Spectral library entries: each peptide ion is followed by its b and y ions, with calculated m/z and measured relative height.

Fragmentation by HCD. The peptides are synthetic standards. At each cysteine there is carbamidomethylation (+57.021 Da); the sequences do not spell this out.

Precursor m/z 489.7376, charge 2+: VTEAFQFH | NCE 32
'156.077' '86' (y1)
'201.123' '60' (b2)
'289.640' '6' (y4^2)
'303.145' '100' (y2)
'325.158' '1' (y5^2)
'431.204' '32' (y3)
'440.203' '3' (y7^2)
'578.272' '46' (y4)
'649.309' '74' (y5)
'778.352' '58' (y6)
'879.400' '41' (y7)

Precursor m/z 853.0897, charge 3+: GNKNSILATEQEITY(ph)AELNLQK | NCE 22
'147.113' '23' (y1)
'275.171' '21' (y2)
'388.255' '20' (y3)
'414.210' '3' (b4)
'450.251' '2' (b9^2)
'501.242' '5' (b5)
'502.298' '50' (y4)
'514.772' '5' (b10^2)
'578.801' '6' (b11^2)
'580.273' '60' (y9^2)
'614.326' '40' (b6)
'615.382' '33' (y5)
'636.815' '67' (y10^2)
'643.323' '59' (b12^2)
'699.865' '32' (b13^2)
'701.337' '12' (y11^2)
'727.410' '59' (b7)
'744.425' '35' (y6)
'750.389' '31' (b14^2)
'765.366' '27' (y12^2)
'798.447' '57' (b8)
'815.462' '55' (y7)
'829.887' '20' (y13^2)
'871.904' '30' (b15^2)
'880.411' '55' (y14^2)
'899.495' '20' (b9)
'907.422' '22' (b16^2)
'915.930' '53' (y15^2)
'971.943' '24' (b17^2)
'972.472' '71' (y16^2)
'1028.485' '30' (b18^2)
'1058.492' '58' (y8)
'1085.507' '13' (b19^2)
'1129.551' '6' (y19^2)
'1142.049' '11' (b20^2)
'1156.596' '9' (b11)
'1159.539' '100' (y9)
'1206.078' '15' (b21^2)
'1272.624' '30' (y10)
'1285.638' '23' (b12)
'1398.722' '16' (b13)
'1401.666' '11' (y11)

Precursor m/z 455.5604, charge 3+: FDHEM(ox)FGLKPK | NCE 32
'147.113' '14' (y1)
'243.176' '2' (y4^2)
'244.166' '100' (y2)
'263.103' '7' (b2)
'265.106' '4' (b4^2)
'271.687' '6' (y5^2)
'338.623' '10' (b5^2)
'345.221' '4' (y6^2)
'372.261' '23' (y3)
'400.162' '16' (b3)
'418.739' '1' (y7^2)
'440.668' '1' (b7^2)
'483.260' '1' (y8^2)
'485.345' '14' (y4)
'529.204' '24' (b4)
'542.366' '39' (y5)
'551.789' '12' (y9^2)
'609.303' '12' (y10^2)
'676.240' '21' (b5)
'689.434' '14' (y6)
'823.308' '1' (b6)
'836.470' '2' (y7)
'880.329' '5' (b7)
'993.413' '3' (b8)